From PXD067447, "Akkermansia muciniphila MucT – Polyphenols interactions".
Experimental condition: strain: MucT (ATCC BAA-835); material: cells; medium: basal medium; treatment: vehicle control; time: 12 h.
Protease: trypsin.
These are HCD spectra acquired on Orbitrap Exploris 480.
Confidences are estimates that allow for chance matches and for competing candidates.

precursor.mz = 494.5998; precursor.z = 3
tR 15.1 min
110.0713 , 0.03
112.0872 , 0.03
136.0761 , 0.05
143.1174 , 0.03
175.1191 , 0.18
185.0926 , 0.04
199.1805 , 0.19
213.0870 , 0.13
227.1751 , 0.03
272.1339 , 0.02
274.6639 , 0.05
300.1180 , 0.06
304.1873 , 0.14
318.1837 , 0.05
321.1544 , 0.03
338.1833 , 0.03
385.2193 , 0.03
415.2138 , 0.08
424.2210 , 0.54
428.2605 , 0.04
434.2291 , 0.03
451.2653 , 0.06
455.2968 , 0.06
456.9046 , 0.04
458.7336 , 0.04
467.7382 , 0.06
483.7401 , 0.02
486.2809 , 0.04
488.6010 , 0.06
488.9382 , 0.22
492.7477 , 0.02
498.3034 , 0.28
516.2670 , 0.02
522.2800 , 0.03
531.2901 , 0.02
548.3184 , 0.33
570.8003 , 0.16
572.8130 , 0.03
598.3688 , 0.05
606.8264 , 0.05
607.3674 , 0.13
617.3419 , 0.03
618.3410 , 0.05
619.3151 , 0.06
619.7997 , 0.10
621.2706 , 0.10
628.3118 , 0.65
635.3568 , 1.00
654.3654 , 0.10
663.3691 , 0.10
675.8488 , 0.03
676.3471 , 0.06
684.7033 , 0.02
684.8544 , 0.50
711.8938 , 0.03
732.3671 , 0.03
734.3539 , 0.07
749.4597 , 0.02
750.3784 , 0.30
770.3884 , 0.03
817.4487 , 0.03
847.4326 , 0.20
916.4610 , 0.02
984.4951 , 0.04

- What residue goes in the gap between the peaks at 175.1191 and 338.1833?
  The peaks are 163.0642 apart, matching tyrosine (Y) with residue mass 163.0633.

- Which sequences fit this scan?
  LIDRHPDSPLYR
Confidence in the match: 99%

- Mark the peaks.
  110.0713 H immonium
112.0872 R-NH3 immonium
136.0761 Y immonium
175.1191 y1
185.0926 internal SP
199.1805 a2
213.0870 internal PD
227.1751 b2
272.1339 internal DR
274.6639 y4++
300.1180 internal PDS
318.1837 b5++
321.1544 y2-NH3
338.1833 y2
385.2193 internal IDR
415.2138 b7-H2O++
424.2210 b7++
451.2653 y3
456.9046 y11+++
458.7336 b8-H2O++
467.7382 b8++
483.7401 y8-H2O++
488.6010 parent-H2O+++
492.7477 y8++
498.3034 b4
516.2670 b9++
522.2800 internal IDRH
531.2901 y4-NH3
548.3184 y4
570.8003 y9++
572.8130 b10++
607.3674 a5
617.3419 b5-H2O
618.3410 b5-NH3
619.3151 y10-H2O++
619.7997 y10-NH3++
628.3118 y10++
635.3568 b5
675.8488 y11-H2O++
676.3471 y11-NH3++
684.8544 y11++
732.3671 y6-H2O
750.3784 y6
847.4326 b7
916.4610 b8-H2O
984.4951 y8